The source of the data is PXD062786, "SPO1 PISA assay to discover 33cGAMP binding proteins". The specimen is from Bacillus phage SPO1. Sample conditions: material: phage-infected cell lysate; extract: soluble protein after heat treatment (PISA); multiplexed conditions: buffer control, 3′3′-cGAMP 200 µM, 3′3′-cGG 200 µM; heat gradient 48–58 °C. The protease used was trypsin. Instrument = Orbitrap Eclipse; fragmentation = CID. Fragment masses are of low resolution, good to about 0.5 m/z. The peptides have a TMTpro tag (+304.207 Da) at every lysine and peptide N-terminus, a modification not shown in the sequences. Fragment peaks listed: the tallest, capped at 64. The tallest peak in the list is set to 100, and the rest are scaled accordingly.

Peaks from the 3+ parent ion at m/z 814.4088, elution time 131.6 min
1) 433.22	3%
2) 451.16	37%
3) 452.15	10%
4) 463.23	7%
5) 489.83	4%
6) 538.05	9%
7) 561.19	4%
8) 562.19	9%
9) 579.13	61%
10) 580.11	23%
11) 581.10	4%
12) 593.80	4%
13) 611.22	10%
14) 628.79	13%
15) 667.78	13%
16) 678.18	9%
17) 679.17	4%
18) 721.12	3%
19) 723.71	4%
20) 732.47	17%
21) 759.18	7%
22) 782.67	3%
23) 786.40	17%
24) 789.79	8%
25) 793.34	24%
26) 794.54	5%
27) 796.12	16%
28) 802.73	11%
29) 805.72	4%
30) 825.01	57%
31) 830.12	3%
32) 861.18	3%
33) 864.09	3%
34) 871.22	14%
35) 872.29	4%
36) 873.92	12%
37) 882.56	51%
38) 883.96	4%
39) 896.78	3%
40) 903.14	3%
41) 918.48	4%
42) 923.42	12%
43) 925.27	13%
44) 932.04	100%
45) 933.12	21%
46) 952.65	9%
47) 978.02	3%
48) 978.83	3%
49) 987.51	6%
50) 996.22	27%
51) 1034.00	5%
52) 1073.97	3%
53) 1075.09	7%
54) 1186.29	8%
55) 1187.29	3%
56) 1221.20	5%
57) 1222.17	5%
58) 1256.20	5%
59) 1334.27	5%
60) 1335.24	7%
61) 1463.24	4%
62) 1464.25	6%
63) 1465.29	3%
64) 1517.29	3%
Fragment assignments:
m/z 451.16: y1 +K
m/z 579.13: y2 +Q
m/z 678.18: y3 +V
m/z 793.34: y4 +D
m/z 489.83: y6(2+) +NA
m/z 830.12: b4
m/z 1221.20: b7 +DEF
m/z 667.78: b8(2+) +L
m/z 732.47: b9(2+) +E
m/z 789.79: b10(2+) +N
m/z 825.01: b11(2+) +A
m/z 882.56: b12(2+) +D
m/z 932.04: b13(2+) +V
m/z 561.19: y2-H2O
m/z 562.19: b2-H2O or y2-NH3
m/z 611.22: b7(2+) or y8(2+)
m/z 452.15: y1 isotope
m/z 679.17: y3 isotope
m/z 794.54: y4 isotope
Peptide matches:
- QM[Oxidation]SYDEFLENADVQK, 0.99
Formula: C94[13C]14H167N21[15N]4O36S; Theoretical neutral mass: 2440.2077 Da; Precursor mass error: -1.3 ppm; Backbone bonds with an ion: 9 of 14; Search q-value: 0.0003; Neutral mass: 2440.205 Da; Order not fixed by the main ion series: Q1-Y4, D5-F7